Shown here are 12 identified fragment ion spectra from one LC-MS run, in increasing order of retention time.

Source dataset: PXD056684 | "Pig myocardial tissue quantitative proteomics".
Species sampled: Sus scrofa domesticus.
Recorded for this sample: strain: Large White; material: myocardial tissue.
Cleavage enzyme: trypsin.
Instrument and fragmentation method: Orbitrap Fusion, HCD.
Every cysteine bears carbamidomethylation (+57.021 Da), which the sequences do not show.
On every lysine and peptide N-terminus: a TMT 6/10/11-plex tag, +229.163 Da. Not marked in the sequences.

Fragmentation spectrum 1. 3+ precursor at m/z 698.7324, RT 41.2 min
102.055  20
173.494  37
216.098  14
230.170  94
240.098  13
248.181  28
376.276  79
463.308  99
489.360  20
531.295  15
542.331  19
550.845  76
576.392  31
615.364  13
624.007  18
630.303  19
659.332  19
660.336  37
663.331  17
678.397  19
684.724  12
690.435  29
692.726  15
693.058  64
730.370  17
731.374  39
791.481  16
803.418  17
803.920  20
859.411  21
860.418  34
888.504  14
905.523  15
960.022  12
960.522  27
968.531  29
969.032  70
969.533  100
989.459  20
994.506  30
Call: RKLEDECSELK
P(correct): 0.90
Also possible: none
Explained intensity: 36% | Bond coverage: 4 of 10
Peak assignments:
ion	m/z
E immonium	102.055
tag ion	230.170
y1	376.276
y2	489.360
b5-NH3++	542.331
b5++	550.845
b6++	615.364
parent-H2O+++	692.726
parent-NH3+++	693.058
b9++	803.418
b9++ 13C	803.920
y6	994.506

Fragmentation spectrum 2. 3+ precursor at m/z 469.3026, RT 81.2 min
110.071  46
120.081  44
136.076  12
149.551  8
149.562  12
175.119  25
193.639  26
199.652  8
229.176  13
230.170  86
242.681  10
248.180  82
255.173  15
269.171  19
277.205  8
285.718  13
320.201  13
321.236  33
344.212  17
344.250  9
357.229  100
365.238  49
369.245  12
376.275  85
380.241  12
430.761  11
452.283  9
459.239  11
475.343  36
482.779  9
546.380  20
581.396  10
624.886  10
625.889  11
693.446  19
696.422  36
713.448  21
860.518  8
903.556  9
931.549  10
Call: RVIDFAVK
P(correct): 0.99
Also possible: none
Explained intensity: 53% | Bond coverage: 5 of 7
Peak assignments:
ion	m/z
F immonium	120.081
b1++	193.639
tag ion	230.170
b4++	357.229
y1	376.275
b5++	430.761
y2	475.343
y3	546.380
b3-NH3	581.396
y4	693.446
b4-NH3	696.422
b4	713.448
b5	860.518
y6-H2O	903.556
b6	931.549

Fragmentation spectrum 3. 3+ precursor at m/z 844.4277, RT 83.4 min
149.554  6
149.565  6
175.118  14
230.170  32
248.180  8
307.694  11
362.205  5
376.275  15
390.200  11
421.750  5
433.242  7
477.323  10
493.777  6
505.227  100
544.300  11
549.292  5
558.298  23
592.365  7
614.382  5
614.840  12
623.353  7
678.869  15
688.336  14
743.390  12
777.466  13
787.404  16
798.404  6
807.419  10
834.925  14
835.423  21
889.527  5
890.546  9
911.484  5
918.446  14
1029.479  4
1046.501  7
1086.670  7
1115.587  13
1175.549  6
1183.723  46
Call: RLDVEGSELQEQMVEQQQR
P(correct): 0.99
Also possible: none
Explained intensity: 41% | Bond coverage: 11 of 18
Peak assignments:
ion	m/z
y1	175.118
tag ion	230.170
b3++	307.694
b5++	421.750
b7++	493.777
b8-H2O++	549.292
b8++	558.298
b3	614.382
b9++	614.840
b10++	678.869
y5	688.336
b11++	743.390
y6	787.404
b12++	807.419
y7	918.446
y8-NH3	1029.479
y8	1046.501
b8	1115.587
y9	1175.549
Probable co-eluting peptide: CDPPVISNVTK/2 at m/z 844.47, with y1 376.275, y2 477.323, b2 505.227, y5 777.466, b5 798.404, y6 890.546, b6 911.484, y8 1086.670, y9 1183.723

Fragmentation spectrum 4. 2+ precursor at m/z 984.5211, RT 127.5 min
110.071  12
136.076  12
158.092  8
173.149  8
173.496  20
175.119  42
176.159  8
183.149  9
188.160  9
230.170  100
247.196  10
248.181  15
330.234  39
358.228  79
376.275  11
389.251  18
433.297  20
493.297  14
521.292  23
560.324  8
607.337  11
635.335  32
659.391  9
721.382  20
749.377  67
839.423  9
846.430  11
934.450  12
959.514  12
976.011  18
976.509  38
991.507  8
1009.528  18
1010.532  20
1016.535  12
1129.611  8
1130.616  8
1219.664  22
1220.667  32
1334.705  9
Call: QYNNPIGLYSAETLR
P(correct): 0.99
Also possible: none
Explained intensity: 80% | Bond coverage: 10 of 14
Peak assignments:
ion	m/z
Y immonium	136.076
y1-NH3	158.092
y1	175.119
tag ion	230.170
a1	330.234
b1	358.228
y3	389.251
a2	493.297
b2	521.292
a3	607.337
b3	635.335
a4	721.382
b4	749.377
y7	839.423
b5	846.430
b6	959.514
parent-NH3++	976.011
parent-NH3++ 13C	976.509
y9	1009.528
y9 13C	1010.532
b7	1016.535
b8	1129.611
b8 13C	1130.616
y11	1219.664
y11 13C	1220.667

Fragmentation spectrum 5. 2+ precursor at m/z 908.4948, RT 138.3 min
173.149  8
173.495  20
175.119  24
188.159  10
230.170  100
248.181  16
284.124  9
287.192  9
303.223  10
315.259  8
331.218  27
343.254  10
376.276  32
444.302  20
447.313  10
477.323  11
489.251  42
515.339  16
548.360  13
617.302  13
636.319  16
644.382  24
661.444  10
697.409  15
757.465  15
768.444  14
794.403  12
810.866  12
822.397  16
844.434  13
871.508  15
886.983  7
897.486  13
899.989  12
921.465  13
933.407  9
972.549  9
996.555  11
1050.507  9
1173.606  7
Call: TLAELNTPGELCIR
P(correct): 0.99
Also possible: none
Explained intensity: 45% | Bond coverage: 8 of 13
Peak assignments:
ion	m/z
y1	175.119
tag ion	230.170
internal PGE	284.124
a1	303.223
b1	331.218
b2	444.302
b3	515.339
b4	644.382
b5	757.465
y7	844.434
b6	871.508
parent-NH3++	899.989
b7	972.549
Probable co-eluting peptide: GSDFWVEAGYTK/2 at m/z 909.48, with y1 376.276, y2 477.323, b3 489.251, b4 636.319, y4 697.409, y5 768.444, b5 822.397, y6 897.486, b6 921.465, y7 996.555, b7 1050.507

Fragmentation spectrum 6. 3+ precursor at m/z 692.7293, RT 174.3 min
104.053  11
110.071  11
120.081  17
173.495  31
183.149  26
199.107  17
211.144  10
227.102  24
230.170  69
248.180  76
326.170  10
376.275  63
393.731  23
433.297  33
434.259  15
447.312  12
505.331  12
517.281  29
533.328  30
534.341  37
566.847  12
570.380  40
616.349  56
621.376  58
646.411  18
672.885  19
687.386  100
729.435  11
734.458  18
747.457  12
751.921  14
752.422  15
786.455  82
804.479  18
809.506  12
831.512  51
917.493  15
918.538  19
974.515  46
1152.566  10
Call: TADVAVMGLASPLSTGK
P(correct): 0.99
Also possible: none
Explained intensity: 61% | Bond coverage: 13 of 16
Peak assignments:
ion	m/z
M immonium	104.053
internal PL-CO	183.149
internal PL	211.144
tag ion	230.170
y1	376.275
y2	433.297
b3	517.281
y3	534.341
b4	616.349
y4	621.376
b5	687.386
y5	734.458
b6	786.455
y6	831.512
b7	917.493
y7	918.538
b8	974.515

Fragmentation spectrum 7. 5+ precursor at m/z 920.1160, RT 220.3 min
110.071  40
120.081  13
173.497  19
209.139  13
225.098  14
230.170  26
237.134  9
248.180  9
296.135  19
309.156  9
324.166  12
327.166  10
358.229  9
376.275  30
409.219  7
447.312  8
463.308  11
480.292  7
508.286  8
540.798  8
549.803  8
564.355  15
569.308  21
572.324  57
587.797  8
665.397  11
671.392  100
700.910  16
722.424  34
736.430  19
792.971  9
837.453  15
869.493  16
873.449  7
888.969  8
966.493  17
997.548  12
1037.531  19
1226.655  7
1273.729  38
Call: QVDVPTQTGAFGILASHVPTLQVLRPGLVVVHAEDGTTSK
P(correct): 0.90
Also possible: none
Explained intensity: 80% | Bond coverage: 16 of 39
Peak assignments:
ion	m/z
H immonium	110.071
F immonium	120.081
internal HV-CO	209.139
internal SH	225.098
tag ion	230.170
internal HV	237.134
internal ASH	296.135
internal PTQ-H2O	309.156
internal SHV	324.166
internal PTQ	327.166
b1	358.229
y1	376.275
internal LASH	409.219
y2	463.308
y3	564.355
b3	572.324
y9++	587.797
y4	665.397
b4	671.392
y5	722.424
y6	837.453
b6	869.493
y7	966.493
b7	997.548
y8	1037.531
b10	1226.655
y22++	1273.729

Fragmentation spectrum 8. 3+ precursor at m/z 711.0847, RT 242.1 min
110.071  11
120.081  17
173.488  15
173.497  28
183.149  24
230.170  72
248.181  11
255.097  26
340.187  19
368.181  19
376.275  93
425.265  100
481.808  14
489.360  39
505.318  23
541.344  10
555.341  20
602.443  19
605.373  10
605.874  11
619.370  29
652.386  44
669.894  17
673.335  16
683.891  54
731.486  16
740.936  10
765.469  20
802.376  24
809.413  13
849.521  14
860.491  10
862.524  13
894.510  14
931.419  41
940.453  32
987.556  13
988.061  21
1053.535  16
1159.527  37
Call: FKDIFQEIFEK
P(correct): 0.99
Also possible: none
Explained intensity: 50% | Bond coverage: 8 of 10
Peak assignments:
ion	m/z
F immonium	120.081
tag ion	230.170
y1	376.275
b3++	425.265
b4++	481.808
y2	505.318
b5++	555.341
b6++	619.370
y3	652.386
b7++	683.891
y4	765.469
b3	849.521
y5	894.510
Probable co-eluting peptide: GAGEEEEIDIMELLK/3 at m/z 712.05, with y2 489.360, y3 602.443, b5 673.335, y4 731.486, b6 802.376, y5 862.524, b7 931.419, b9 1159.527

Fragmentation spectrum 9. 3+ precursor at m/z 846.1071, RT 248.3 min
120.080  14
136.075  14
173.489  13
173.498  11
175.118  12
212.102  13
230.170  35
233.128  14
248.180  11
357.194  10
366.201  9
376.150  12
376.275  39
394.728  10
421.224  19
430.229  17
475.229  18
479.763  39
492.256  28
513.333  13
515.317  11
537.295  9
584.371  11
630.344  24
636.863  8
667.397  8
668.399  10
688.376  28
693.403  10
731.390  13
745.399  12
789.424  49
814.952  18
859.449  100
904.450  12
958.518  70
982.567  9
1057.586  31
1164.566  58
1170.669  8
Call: WVDTQVVLAMPYDTPVPGYR
P(correct): 0.99
Also possible: none
Explained intensity: 62% | Bond coverage: 13 of 19
Peak assignments:
ion	m/z
Y immonium	136.075
y1	175.118
tag ion	230.170
internal PYD	376.150
y4-NH3	475.229
y4	492.256
b2	515.317
b3	630.344
y6	688.376
b4	731.390
y7	789.424
b5	859.449
y8	904.450
b6	958.518
b7	1057.586
y10	1164.566
b8	1170.669

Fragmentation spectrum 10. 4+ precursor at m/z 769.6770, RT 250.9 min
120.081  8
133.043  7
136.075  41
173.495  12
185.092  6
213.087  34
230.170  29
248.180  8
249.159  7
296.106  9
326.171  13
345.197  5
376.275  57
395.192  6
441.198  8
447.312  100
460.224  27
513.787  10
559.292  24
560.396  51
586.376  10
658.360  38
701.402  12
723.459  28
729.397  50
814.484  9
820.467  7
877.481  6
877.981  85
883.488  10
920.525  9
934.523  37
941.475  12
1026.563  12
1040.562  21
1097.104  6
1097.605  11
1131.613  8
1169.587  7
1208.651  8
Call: DDVVAPDLDLKDIPDLCYLAK
P(correct): 0.99
Also possible: none
Explained intensity: 88% | Bond coverage: 16 of 20
Peak assignments:
ion	m/z
C(cam) immonium	133.043
Y immonium	136.075
internal PD-CO	185.092
internal PD	213.087
tag ion	230.170
internal PDL	326.171
b1	345.197
y1	376.275
internal PDLD	441.198
y2	447.312
b2	460.224
b3	559.292
y3	560.396
internal DLK	586.376
b4	658.360
a5	701.402
y4	723.459
b5	729.397
b11++	820.467
b12++	877.981
y5	883.488
b13++	934.523
b7	941.475
b15++	1040.562
b16++	1097.104
b16++ 13C	1097.605
b9	1169.587
y8	1208.651

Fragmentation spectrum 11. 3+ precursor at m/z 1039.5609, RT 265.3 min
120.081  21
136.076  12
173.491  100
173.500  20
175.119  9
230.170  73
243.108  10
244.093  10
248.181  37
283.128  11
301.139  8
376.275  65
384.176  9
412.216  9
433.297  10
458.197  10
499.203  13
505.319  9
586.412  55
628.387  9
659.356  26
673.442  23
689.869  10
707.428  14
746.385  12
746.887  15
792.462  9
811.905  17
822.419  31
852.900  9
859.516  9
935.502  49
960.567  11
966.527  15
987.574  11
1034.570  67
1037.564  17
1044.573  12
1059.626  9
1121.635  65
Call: ESVNYLVSQQNMFLIPTSYSPLK
P(correct): 0.90
Also possible: none
Explained intensity: 55% | Bond coverage: 8 of 22
Peak assignments:
ion	m/z
F immonium	120.081
Y immonium	136.076
tag ion	230.170
internal QN	243.108
y1	376.275
internal SQQN	458.197
y3	586.412
b4	659.356
y4	673.442
b5	822.419
b6	935.502
b7	1034.570
y8	1121.635

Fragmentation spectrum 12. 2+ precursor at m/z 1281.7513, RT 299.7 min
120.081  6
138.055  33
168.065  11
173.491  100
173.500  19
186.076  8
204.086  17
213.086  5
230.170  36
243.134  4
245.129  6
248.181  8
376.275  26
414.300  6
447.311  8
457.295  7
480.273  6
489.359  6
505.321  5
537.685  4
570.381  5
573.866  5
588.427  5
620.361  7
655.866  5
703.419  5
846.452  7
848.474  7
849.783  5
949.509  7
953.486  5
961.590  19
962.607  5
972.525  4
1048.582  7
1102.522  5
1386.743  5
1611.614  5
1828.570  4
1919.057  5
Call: VYQLDTVINLNVPFEVIK
P(correct): 0.90
Also possible: none
Explained intensity: 28% | Bond coverage: 8 of 17 | From protein: GTP:AMP phosphotransferase AK3, mitochondrial (AK3, A0A8D1W4U1)
Peak assignments:
ion	m/z
F immonium	120.081
tag ion	230.170
y1	376.275
y2	489.359
y3	588.427
b3	620.361
b5	848.474
b6	949.509
y6	961.590
b7	1048.582